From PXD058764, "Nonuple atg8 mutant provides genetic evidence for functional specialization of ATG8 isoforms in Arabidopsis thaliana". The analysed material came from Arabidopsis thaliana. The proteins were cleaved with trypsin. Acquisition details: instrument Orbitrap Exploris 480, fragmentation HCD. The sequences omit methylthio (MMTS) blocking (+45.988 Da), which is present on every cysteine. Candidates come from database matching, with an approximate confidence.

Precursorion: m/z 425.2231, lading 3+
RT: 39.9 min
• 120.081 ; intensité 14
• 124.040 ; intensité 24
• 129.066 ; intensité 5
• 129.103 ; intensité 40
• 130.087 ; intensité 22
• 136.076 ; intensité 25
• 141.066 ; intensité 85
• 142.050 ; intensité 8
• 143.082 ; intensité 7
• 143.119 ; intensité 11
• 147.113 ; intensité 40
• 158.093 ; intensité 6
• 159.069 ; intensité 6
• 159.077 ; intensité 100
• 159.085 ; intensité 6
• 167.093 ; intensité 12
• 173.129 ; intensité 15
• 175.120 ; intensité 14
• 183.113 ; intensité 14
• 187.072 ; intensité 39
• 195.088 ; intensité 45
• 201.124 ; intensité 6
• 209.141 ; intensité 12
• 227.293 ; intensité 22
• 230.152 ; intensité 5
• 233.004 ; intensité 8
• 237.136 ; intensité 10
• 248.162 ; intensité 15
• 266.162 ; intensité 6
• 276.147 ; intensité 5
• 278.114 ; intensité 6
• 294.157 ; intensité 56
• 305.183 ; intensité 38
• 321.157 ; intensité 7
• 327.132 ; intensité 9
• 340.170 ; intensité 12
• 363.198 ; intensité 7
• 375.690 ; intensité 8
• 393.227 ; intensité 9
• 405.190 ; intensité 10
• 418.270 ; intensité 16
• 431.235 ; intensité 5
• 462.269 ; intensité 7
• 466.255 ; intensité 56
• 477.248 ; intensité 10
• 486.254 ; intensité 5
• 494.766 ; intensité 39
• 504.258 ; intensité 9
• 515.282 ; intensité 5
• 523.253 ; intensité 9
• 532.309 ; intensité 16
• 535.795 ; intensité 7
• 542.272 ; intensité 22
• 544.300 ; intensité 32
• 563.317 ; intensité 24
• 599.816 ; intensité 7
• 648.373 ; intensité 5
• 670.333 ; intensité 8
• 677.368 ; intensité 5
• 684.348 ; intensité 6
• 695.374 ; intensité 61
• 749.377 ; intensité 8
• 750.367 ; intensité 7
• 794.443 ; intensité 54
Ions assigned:
y1-H2O: 129.103
y1-NH3: 130.087
Y immonium: 136.076
y1: 147.113
a2: 159.077
int(GH-CO): 167.093
b2: 187.072
int(GH): 195.088
y4-NH3++: 201.124
int(HV-CO): 209.141
y2-H2O: 230.152
int(HV): 237.136
y2: 248.162
int(YN): 278.114
int(VGH): 294.157
y3: 305.183
int(VGHV): 393.227
y4: 418.270
y8++: 466.255
y9-NH3++: 486.254
y9++: 494.766
y5-NH3: 515.282
y5: 532.309
y10++: 544.300
y11-H2O++: 599.816
y6-H2O: 677.368
y6: 695.374
y7: 794.443
Peptide call: GEVGHVYNIGTK
Estimated confidence: near certain, 99%
Modifications: none
Calculated mass: 1272.6463 Da
Precursor error: +1.0 ppm
Matched intensity: 64%
Backbone bonds with an ion: 10 of 11
Protein: Trifunctional UDP-glucose 4,6-dehydratase/UDP-4-keto-6-deoxy-D-glucose 3,5-epimerase/UDP-4-keto-L-rhamnose-reductase RHM1 (RHM1, Q9SYM5)
Position in protein: 242-253
Taxon: Arabidopsis thaliana
Precursor neutral mass: 1272.647 Da